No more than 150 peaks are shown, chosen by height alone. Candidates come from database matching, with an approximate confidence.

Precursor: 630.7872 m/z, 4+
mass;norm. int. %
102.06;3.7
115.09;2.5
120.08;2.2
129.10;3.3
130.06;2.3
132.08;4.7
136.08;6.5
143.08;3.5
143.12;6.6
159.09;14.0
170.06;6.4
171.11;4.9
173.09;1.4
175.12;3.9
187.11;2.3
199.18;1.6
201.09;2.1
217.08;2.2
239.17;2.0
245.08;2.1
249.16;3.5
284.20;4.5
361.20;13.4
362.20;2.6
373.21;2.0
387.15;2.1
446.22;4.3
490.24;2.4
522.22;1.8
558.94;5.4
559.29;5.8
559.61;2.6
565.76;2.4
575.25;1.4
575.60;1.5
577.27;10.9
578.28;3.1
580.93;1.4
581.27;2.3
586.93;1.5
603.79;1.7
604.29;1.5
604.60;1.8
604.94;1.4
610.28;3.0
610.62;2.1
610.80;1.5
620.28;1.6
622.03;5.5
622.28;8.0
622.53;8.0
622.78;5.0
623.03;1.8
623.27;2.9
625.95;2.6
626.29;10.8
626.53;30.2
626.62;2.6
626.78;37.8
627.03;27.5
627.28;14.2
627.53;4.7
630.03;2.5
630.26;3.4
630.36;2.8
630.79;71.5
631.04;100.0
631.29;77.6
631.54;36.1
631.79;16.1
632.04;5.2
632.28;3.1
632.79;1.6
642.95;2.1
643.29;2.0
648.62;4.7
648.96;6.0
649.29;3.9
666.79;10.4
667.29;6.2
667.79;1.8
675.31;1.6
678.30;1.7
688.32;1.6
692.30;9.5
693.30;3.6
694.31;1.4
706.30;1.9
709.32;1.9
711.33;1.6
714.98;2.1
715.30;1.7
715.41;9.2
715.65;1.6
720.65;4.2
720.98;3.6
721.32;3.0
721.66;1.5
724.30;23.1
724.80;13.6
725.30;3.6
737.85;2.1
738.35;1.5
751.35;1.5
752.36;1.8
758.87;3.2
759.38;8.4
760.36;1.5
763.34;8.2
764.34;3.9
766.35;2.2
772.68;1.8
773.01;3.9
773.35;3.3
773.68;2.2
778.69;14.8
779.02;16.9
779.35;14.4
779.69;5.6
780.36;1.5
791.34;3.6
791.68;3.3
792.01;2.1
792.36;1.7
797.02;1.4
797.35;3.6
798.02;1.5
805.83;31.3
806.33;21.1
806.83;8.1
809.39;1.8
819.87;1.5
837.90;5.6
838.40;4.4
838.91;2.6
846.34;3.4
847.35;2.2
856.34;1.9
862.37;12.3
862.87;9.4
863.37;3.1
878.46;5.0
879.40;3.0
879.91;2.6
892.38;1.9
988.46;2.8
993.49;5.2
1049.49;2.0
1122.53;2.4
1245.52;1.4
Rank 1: WGDRDSEGTWRKGPEADSEWR
ID confidence: 99%
Competing matches: none
Modifications: none
Calculated monoisotopic mass: 2519.1214 Da
Share of listed intensity explained: 59%
Bond coverage: 13 of 20
Neutral mass: 2519.120 Da
Marked peaks:
m/z 102.06: E immonium
m/z 159.09: W immonium
m/z 175.12: y(1)+
m/z 361.20: y(2)+
m/z 362.20: y(2)+ M+1
m/z 490.24: y(3)+
m/z 558.94: y(14)+++
m/z 577.27: y(4)+
m/z 578.28: y(4)+ M+1
m/z 610.28: b(16)+++
m/z 610.62: b(16)+++ M+1
m/z 626.29: parent-H2O++++
m/z 626.53: parent-NH3++++
m/z 626.78: parent-NH3++++ M+1
m/z 627.03: parent-NH3++++ M+2
m/z 627.28: parent-NH3++++ M+3
m/z 630.79: parent++++
m/z 631.04: parent++++ M+1
m/z 631.29: parent++++ M+2
m/z 631.54: parent++++ M+3
m/z 648.62: b(17)+++
m/z 648.96: b(17)+++ M+1
m/z 649.29: b(17)+++ M+2
m/z 692.30: y(5)+
m/z 693.30: y(5)+ M+1
m/z 694.31: y(5)+ M+2
m/z 720.65: b(19)+++
m/z 720.98: b(19)+++ M+1
m/z 721.32: b(19)+++ M+2
m/z 721.66: b(19)+++ M+3
m/z 737.85: b(12)++
m/z 738.35: b(12)++ M+1
m/z 758.87: y(12)++
m/z 763.34: y(6)+
m/z 764.34: y(6)+ M+1
m/z 766.35: b(13)++
m/z 778.69: y(20)+++
m/z 779.02: y(20)+++ M+1
m/z 779.35: y(20)+++ M+2
m/z 779.69: y(20)+++ M+3
m/z 809.39: y(13)++
m/z 837.90: y(14)++
m/z 838.40: y(14)++ M+1
m/z 838.91: y(14)++ M+2
m/z 846.34: b(7)+
m/z 879.40: b(15)++
m/z 879.91: b(15)++ M+1
m/z 892.38: y(7)+

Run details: Source species: Homo sapiens. Sample details: material: prostate tissue, FFPE radical prostatectomy; extract: whole cell protein extract, FASP digest; method: super-SILAC spike-in, SAX fractionation, Q Exactive. The protease used was trypsin. Acquired with HCD fragmentation.